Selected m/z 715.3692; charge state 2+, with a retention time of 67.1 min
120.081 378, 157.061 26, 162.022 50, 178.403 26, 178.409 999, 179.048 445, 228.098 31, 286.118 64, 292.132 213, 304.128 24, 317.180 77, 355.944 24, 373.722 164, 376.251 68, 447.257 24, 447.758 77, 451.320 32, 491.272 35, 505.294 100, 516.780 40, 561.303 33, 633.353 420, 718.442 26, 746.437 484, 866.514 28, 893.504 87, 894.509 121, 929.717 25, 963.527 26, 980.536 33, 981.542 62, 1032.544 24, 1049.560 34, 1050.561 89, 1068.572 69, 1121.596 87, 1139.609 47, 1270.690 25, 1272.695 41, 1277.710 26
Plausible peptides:
1. [TMTpro]-AEQLFSSALC[Carbamidomethyl] (0.99)
Modified residues: a TMTpro tag on the N-terminus and carbamidomethylation on C10; Molecular formula: C56[13C]7H101N13[15N]2O20S; Calculated monoisotopic mass: 1428.7244 Da; Intensity explained: 49%; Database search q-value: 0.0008; Taxon: Homo sapiens
Annotated peaks: 746.44 (b4); 179.05 (y1); 633.35 (b3); 120.08 (imm(F)); 292.13 (y2); 505.29 (b2); 893.50 (b5); 376.25 (b1); 1049.56 (b7-H2O); 980.54 (b6); 718.44 (a4)

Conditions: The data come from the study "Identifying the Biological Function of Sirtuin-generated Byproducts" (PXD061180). Sample origin: Homo sapiens. Sample details: strain: HCT116; material: cell lysate; extract: soluble fraction after 48-58 °C heat gradient; multiplexed treatments: water control, O-acetyl-ADP-ribose, ADP-ribose, nicotinamide, NAD, AMP (1 mM each). The enzyme used for digestion was trypsin. Instrument and fragmentation method: Orbitrap Fusion Lumos, HCD.